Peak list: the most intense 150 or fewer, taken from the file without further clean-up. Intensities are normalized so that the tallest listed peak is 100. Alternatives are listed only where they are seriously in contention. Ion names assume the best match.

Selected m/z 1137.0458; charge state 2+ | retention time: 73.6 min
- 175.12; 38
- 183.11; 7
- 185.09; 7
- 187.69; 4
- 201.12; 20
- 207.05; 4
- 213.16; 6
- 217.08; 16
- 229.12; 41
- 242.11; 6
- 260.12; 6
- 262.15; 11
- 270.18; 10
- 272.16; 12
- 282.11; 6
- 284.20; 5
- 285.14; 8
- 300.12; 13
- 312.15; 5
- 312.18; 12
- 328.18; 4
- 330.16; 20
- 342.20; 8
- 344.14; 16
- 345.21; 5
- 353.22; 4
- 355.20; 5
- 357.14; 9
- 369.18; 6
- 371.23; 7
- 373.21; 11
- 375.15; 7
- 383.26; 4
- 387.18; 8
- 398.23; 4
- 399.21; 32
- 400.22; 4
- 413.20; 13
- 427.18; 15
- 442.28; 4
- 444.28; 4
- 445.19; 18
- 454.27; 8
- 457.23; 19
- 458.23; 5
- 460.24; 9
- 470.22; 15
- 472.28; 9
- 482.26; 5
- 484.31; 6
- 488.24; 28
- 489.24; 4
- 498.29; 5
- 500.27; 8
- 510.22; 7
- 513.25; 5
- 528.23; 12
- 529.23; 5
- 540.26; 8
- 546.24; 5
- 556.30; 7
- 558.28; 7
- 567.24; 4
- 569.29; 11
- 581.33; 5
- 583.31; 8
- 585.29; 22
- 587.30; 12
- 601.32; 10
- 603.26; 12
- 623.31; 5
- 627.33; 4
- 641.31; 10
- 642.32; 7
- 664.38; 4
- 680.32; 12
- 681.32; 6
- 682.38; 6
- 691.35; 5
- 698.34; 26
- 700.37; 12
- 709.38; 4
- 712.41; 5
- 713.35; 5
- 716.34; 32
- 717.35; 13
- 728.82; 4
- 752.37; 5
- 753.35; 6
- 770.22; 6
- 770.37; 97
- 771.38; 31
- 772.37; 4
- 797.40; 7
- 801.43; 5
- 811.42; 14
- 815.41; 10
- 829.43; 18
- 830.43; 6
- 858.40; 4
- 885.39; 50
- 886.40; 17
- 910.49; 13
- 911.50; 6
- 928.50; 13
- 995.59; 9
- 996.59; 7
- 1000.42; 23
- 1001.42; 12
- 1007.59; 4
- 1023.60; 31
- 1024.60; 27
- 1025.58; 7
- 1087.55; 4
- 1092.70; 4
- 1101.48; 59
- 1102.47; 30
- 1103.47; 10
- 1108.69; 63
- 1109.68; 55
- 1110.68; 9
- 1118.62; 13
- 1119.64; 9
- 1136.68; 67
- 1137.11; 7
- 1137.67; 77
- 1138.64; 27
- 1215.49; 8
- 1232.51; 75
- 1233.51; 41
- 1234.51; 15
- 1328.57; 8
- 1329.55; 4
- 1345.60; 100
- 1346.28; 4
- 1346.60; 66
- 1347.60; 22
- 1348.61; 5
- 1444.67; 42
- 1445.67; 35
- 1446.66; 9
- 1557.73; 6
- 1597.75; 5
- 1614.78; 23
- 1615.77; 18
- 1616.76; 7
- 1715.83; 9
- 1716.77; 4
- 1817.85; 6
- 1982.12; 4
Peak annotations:
  175.12 y1
  201.12 a2
  213.16 LV internal
  217.08 DT internal
  229.12 b2
  242.11 TTG-H2O internal
  260.12 TTG internal
  270.18 GLV internal
  272.16 TGL internal
  312.18 y2
  330.16 IDT internal
  342.20 b3
  344.14 DID internal
  371.23 TGLV internal
  373.21 TTGL internal
  375.15 DTTG internal
  383.26 GLVL internal
  399.21 y3
  400.22 y3 M+1
  445.19 DIDT internal
  457.23 b4
  458.23 b4 M+1
  540.26 b5-H2O
  558.28 b5
  585.29 y4
  641.31 b6-H2O
  642.32 b6-H2O M+1
  698.34 b7-H2O
  713.35 y5
  716.34 b7
  717.35 b7 M+1
  753.35 y6-NH3
  770.37 y6
  771.38 y6 M+1
  772.37 y6 M+2
  811.42 b8-H2O
  829.43 b8
  830.43 b8 M+1
  885.39 y7
  886.40 y7 M+1
  910.49 b9-H2O
  911.50 b9-H2O M+1
  928.50 b9
  1000.42 y8
  1001.42 y8 M+1
  1101.48 y9
  1102.47 y9 M+1
  1103.47 y9 M+2
  1215.49 y10-NH3
  1232.51 y10
  1233.51 y10 M+1
  1234.51 y10 M+2
  1328.57 y11-NH3
  1345.60 y11
  1346.60 y11 M+1
  1347.60 y11 M+2
  1444.67 y12
  1445.67 y12 M+1
  1557.73 y13
  1597.75 y14-NH3
  1614.78 y14
  1615.77 y14 M+1
  1616.76 y14 M+2
  1715.83 y15
Call: LDIDTTGLVLMTDDGQWSHR, probability 99%
PTMs: none; Monoisotopic mass: 2272.0794 Da; Observed mass: 2272.077 Da

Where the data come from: Proteolysis: trypsin. Instrument used: Q Exactive HF. Fragmentation used: HCD.